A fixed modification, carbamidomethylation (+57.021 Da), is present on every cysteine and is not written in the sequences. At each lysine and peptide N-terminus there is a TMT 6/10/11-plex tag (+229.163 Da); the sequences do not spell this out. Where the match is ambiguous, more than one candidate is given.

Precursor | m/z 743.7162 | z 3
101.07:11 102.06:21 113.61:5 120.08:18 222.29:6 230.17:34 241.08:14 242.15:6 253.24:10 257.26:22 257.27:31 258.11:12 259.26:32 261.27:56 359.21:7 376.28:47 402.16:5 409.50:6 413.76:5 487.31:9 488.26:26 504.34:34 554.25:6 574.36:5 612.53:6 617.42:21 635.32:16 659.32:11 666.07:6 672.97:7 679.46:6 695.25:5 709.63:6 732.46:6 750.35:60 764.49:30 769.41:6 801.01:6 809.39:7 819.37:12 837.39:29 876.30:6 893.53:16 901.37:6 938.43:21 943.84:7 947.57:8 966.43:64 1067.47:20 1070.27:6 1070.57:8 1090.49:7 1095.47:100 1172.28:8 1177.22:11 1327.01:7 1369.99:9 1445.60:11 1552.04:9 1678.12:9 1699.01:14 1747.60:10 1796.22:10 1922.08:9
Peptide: EEFDSEEIQEFLQK, 99%
Formula: C94[13C]8H155N19[15N]2O34
Matched intensity: 60%
Backbone bonds with an ion: 12 of 13
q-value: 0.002
Source protein: Protein disulfide-isomerase (MGAL_10B042352, A0A8B6BL85)
Residues: 465-478
Observed mass: 2228.127 Da
Cleavage: one end was not made by the enzyme
Labelled peaks:
m/z 376.28: y1+
m/z 504.34: y2+
m/z 617.42: y3+
m/z 764.49: y4+
m/z 893.53: y5+
m/z 359.21: b1+
m/z 488.26: b2+
m/z 635.32: b3+
m/z 750.35: b4+
m/z 837.39: b5+
m/z 966.43: b6+
m/z 1095.47: b7+
m/z 487.31: y2-NH3+
m/z 819.37: b5-H2O+
m/z 809.39: a5+
m/z 938.43: a6+
m/z 1067.47: a7+
m/z 242.15: internal IQ
m/z 258.11: internal QE
m/z 101.07: Q immonium
m/z 102.06: E immonium
m/z 120.08: F immonium
m/z 230.17: intact tag

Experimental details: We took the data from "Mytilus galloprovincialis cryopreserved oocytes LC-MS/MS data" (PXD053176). The analysed material came from Mytilus galloprovincialis. Conditions of this sample: material: oocytes; multiplexed conditions: seawater control, DMSO 1.5 M, ethylene glycol 1.5 M, each cryoprotectant with flash freezing or monitored slow freezing; fraction: 3. The proteins had been digested by trypsin. MS instrument: LTQ Orbitrap Elite.